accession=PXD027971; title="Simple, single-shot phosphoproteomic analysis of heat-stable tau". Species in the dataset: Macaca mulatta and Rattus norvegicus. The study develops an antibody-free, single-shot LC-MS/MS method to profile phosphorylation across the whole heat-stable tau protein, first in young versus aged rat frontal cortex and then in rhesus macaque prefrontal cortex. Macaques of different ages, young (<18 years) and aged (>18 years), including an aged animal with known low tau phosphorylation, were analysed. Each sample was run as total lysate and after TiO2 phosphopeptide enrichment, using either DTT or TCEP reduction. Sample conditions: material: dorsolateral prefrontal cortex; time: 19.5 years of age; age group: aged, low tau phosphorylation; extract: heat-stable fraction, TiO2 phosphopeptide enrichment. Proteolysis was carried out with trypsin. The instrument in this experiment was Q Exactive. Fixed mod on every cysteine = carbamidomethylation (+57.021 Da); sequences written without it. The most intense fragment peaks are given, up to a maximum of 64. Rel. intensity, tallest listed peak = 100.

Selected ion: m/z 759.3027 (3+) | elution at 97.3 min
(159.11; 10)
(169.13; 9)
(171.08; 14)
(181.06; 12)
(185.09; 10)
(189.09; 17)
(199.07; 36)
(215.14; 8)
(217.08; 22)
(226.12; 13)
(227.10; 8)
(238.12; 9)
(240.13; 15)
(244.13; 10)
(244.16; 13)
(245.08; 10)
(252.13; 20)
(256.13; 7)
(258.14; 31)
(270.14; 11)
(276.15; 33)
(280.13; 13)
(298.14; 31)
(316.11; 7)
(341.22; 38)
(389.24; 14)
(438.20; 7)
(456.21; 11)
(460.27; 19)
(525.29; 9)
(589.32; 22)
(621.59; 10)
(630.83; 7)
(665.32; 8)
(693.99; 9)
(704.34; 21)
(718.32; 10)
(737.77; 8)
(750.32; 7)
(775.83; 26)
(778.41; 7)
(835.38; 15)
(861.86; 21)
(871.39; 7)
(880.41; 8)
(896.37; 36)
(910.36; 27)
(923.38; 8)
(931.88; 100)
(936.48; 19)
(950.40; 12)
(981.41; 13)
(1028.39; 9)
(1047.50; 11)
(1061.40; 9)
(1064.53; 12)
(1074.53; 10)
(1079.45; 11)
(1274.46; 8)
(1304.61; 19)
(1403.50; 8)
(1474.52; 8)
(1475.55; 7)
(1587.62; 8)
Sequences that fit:
1. ESVAS[+79.9663]GDDRAEEDMDEALEK	50%
2. ESVAS[+79.9663]GDDRAEEDMDEAIEK	50%
Mass alone cannot separate the I and L versions.
Interpreted peaks (best match): {"931.88": "y17-H3PO4++", "896.37": "y16-H3PO4++", "199.07": "b2-H2O+", "276.15": "y2+", "298.14": "b3-H2O+", "258.14": "y2-H2O+", "775.83": "y13++", "217.08": "b2+", "589.32": "y5+", "704.34": "y6+", "861.86": "y15++", "460.27": "y4+", "189.09": "a2+", "835.38": "y7+", "389.24": "y3+", "981.41": "y18-H3PO4++", "950.40": "y8+", "1079.45": "y9+", "456.21": "b5-H3PO4+", "245.08": "internal ED", "718.32": "y12++", "316.11": "internal DEA"}